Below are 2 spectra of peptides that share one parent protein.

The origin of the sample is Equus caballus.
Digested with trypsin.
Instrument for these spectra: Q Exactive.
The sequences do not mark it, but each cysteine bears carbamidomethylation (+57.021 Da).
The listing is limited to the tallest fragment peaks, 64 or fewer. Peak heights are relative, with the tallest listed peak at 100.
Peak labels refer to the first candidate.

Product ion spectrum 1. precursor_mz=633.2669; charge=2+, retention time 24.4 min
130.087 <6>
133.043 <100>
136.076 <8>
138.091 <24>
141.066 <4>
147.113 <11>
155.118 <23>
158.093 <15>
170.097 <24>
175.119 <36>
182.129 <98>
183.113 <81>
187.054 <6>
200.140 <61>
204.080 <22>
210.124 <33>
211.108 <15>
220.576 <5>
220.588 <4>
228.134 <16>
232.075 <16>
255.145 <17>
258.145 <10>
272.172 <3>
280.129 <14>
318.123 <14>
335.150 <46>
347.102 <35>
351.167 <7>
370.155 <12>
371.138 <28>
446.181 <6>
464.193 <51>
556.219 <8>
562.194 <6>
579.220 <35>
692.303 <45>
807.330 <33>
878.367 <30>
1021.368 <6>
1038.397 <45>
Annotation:
175.12 → y1
335.15 → y2
464.19 → y3
579.22 → y4
692.30 → y5
807.33 → y6
878.37 → y7
1038.40 → y8
228.13 → b2
158.09 → y1-NH3
318.12 → y2-NH3
446.18 → y3-H2O
562.19 → y4-NH3
1021.37 → y8-NH3
210.12 → b2-H2O
211.11 → b2-NH3
370.16 → b3-H2O
371.14 → b3-NH3
556.22 → b5-H2O
200.14 → a2
204.08 → int. CA-CO
232.08 → int. CA
347.10 → int. CAD
133.04 → Imm-C(cam)
Suggested sequence: QVCADIDECR, secure, 99%

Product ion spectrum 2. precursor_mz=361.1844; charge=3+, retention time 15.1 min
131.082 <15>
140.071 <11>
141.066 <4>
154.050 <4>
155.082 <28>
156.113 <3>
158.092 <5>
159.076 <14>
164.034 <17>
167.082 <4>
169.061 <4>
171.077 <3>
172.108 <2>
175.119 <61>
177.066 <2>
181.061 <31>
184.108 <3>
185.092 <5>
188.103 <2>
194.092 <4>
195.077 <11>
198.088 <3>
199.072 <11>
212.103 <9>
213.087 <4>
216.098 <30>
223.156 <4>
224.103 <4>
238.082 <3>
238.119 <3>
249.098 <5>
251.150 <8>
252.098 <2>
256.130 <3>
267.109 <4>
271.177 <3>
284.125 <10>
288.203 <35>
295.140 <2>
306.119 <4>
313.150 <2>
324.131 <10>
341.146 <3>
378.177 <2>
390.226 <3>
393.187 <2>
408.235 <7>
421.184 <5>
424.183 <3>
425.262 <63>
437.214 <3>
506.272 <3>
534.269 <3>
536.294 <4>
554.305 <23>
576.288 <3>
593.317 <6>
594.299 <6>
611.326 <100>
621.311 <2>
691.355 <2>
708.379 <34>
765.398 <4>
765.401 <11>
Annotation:
175.12 → y1
288.20 → y2
425.26 → y3
554.31 → y4
611.33 → y5
708.38 → y6
765.40 → y7
216.10 → b2
158.09 → y1-NH3
271.18 → y2-NH3
408.24 → y3-NH3
536.29 → y4-H2O
593.32 → y5-H2O
594.30 → y5-NH3
691.36 → y6-NH3
198.09 → b2-H2O
199.07 → b2-NH3
188.10 → a2
131.08 → int. TG-CO
141.07 → int. TG-H2O
155.08 → int. GP
159.08 → int. TG
212.10 → int. GPG
223.16 → int. HL-CO
238.12 → int. TGP-H2O
249.10 → int. EH-H2O
251.15 → int. HL
256.13 → int. TGP
267.11 → int. EH
284.13 → int. PGE
306.12 → int. GEH-H2O
313.15 → int. TGPG
324.13 → int. GEH
341.15 → int. GPGE
421.18 → int. PGEH
437.21 → int. GEHL
534.27 → int. PGEHL
Suggested sequence: SQTGPGEHLR, secure, 99%

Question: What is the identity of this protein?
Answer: Thrombospondin-4 (THBS4, F7E0P3).

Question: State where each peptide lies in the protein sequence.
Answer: QVCADIDECR (375-384), SQTGPGEHLR (841-850).

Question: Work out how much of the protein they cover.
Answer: 20 of its 961 residues (2%).